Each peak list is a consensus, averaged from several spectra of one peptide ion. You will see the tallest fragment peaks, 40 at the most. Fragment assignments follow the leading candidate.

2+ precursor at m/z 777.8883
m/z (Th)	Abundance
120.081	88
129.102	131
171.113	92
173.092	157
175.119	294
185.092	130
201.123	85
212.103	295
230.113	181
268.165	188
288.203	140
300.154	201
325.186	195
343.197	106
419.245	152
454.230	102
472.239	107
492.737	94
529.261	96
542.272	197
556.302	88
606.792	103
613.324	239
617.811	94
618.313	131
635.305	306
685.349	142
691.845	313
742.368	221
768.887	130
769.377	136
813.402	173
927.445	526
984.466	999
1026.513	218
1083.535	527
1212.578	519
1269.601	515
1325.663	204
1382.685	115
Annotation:
int(LG) 171.11
b2+ 173.09
y1+ 175.12
b3-H2O+ 268.17
y2+ 288.20
int(LGE) 300.15
b4-H2O+ 325.19
b4+ 343.20
y3+ 419.25
b5-H2O+ 454.23
b5+ 472.24
y8++ 492.74
y9++ 542.27
y10++ 606.79
y4+ 613.32
y11++ 635.31
y12++ 691.85
b8+ 742.37
prec-H2O++ 768.89
prec-NH3++ 769.38
b9+ 813.40
y7+ 927.45
y8+ 984.47
y9+ 1083.54
y10+ 1212.58
y11+ 1269.60
y12+ 1382.69
What it could be: {"ATLGEVGNAEH(cam)MLR": "80%", "ATLGEVGNAE(cam)HMLR": "10%", "ATLGEVGNAEHM(cam)LR": "10%"}
The peaks do not settle the modification site.
From protein: Large ribosomal subunit protein uL2 (rplB, P60422) | Species: Escherichia coli

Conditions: The sample derives from Escherichia coli. Fragmentation was carried out by HCD.